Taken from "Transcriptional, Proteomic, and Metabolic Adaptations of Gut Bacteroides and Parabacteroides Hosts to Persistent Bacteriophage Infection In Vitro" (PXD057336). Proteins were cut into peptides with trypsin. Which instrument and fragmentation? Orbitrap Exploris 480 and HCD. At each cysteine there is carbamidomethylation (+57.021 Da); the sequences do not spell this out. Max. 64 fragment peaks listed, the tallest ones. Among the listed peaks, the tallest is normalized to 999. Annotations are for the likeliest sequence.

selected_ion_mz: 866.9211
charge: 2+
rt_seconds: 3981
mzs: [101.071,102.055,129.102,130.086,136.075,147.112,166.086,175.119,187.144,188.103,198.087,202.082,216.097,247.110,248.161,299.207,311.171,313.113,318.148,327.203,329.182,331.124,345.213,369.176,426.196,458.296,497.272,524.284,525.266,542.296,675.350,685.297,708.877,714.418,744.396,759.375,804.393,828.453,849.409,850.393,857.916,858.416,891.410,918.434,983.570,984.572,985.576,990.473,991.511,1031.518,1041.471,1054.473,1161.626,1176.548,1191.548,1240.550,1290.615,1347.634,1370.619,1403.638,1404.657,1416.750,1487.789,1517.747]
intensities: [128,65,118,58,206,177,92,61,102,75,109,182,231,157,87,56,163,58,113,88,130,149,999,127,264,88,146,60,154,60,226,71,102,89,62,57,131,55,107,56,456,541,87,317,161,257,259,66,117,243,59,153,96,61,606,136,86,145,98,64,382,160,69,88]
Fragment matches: 147.11 (y1 +K) | 248.16 (y2 +T) | 345.21 (y3 +P) | 458.30 (y4 +I) | 675.35 (y6 +GC) | 804.39 (y7 +E) | 918.43 (y8 +N) | 1031.52 (y9 +L) | 1191.55 (y10 +C) | 1290.62 (y11 +V) | 1347.63 (y12 +G) | 1404.66 (y13 +G) | 1517.75 (y14 +L) | 759.38 (y14^2+) | 216.10 (b2 +QS) | 329.18 (b3 +L) | 542.30 (b6 +GGV) | 129.10 (y1-H2O) | 130.09 (y1-NH3) | 327.20 (y3-H2O) | 198.09 (b2-H2O) | 311.17 (b3-H2O) | 369.18 (b4-NH3) | 426.20 (b5-NH3) | 524.28 (b6-H2O) | 525.27 (b6-NH3) | 685.30 (b7-NH3) | 1041.47 (b10-NH3) | 1370.62 (b13-H2O) | 101.07 (a1) | 188.10 (a2) | 857.92 (precursor-H2O^2+) | 102.06 (imm E) | 858.42 (precursor-H2O^2+ iso1)
Suggested sequence: QSLGGVCLNEGCIPTK (99%)
Chemical formula: C71H121N21O25S2
Mass error: -0.4 ppm
Explained intensity: 66%
Measured neutral mass: 1731.828 Da
Order not fixed by the main ion series: Q1-S2, G11-C12
Probably mixed in: VM(+15.99)APSAGIYNPTVNVGK [z=2] - 247.11 (b2) | 318.15 (b3) | 714.42 (y7) | 828.45 (y8) | 1161.63 (y11) | 1416.75 (y14) | 1487.79 (y15)